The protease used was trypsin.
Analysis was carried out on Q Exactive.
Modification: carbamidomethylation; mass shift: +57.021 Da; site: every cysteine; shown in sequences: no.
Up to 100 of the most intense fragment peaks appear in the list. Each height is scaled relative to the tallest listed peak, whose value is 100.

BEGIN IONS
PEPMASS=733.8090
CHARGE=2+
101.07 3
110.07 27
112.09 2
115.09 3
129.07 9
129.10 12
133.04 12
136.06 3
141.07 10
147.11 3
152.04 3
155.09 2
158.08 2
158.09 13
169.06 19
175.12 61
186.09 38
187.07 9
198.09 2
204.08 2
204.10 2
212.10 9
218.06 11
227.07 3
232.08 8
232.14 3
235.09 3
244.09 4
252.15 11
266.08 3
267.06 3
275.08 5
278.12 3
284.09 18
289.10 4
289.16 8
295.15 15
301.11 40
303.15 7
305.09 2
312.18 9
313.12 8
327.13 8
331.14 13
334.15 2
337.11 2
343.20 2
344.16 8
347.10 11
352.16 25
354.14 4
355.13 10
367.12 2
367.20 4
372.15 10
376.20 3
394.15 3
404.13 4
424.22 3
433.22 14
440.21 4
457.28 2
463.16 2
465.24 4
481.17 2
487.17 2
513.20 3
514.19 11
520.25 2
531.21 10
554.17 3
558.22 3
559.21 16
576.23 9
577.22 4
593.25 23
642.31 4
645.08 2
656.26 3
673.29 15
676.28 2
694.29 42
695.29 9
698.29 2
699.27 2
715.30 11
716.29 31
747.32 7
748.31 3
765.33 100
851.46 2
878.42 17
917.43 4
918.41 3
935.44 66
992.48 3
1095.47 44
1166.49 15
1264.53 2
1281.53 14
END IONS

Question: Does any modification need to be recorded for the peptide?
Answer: No modifications to list.

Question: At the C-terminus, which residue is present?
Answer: Residue: arginine (R).

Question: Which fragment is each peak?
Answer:
101.07	immonium Q
112.09	immonium R-NH3
133.04	immonium C(cam)
158.09	a2
169.06	b2-NH3
175.12	y1
186.09	b2
187.07	int(DA)
204.08	int(AC-CO)
218.06	int(CG)
232.08	int(AC)
232.14	y2
244.09	int(QD)
284.09	b3-NH3
289.10	int(ACG)
289.16	y3
301.11	b3
305.09	int(CGS)
331.14	int(CGI)
344.16	a4
347.10	int(DAC)
354.14	b4-H2O
355.13	b4-NH3
372.15	b4
376.20	y4
404.13	int(DACG)
433.22	y5
593.25	y6
676.28	y7-H2O
694.29	y7
747.32	y8-H2O
748.31	y8-NH3
765.33	y8
878.42	y9
917.43	y10-H2O
918.41	y10-NH3
935.44	y10
1095.47	y11
1281.53	y13

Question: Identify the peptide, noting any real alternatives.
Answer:
* GQDACGIATCGSGGR, 0.99

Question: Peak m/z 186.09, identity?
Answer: m/z 186.09 is labelled b2, which refers to the first 2 residues (GQ), charge 1+.